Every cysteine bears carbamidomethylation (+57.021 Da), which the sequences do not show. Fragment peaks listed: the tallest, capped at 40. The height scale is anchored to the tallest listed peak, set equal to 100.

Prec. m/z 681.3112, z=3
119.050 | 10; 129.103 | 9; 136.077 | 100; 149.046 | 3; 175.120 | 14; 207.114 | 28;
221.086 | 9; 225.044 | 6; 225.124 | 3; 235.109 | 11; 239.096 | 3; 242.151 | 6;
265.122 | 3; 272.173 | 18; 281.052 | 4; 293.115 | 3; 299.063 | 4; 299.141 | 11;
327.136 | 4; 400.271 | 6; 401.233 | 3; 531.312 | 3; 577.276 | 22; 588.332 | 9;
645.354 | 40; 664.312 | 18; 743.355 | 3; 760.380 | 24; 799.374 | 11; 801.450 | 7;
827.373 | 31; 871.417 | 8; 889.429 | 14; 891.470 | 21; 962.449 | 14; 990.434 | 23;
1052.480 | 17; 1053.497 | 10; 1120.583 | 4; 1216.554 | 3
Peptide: RAYADSYYYEDGGMKPR
Estimated confidence: very strong
Lower-ranked matches: none in contention
PTMs: none
Molecular formula: C90H128N24O29S
Theoretical neutral mass: 2040.9000 Da
Precursor error: +5.8 ppm
Backbone bonds with an ion: 12 of 16
Measured neutral mass: 2040.912 Da
Labelled peaks:
ion	m/z
immonium Y	136.077
y1	175.120
int. AY-CO	207.114
int. AY	235.109
int. YE-CO	265.122
y2	272.173
int. YE	293.115
int. YY-CO	299.141
int. YY	327.136
y3	400.271
y4	531.312
b5	577.276
y5	588.332
y6	645.354
b6	664.312
y7-NH3	743.355
y7	760.380
a7	799.374
b7	827.373
y8-H2O	871.417
y8	889.429
a8	962.449
b8	990.434
y9	1052.480

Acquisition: Origin (species): Homo sapiens. For these spectra the fragmentation method was HCD.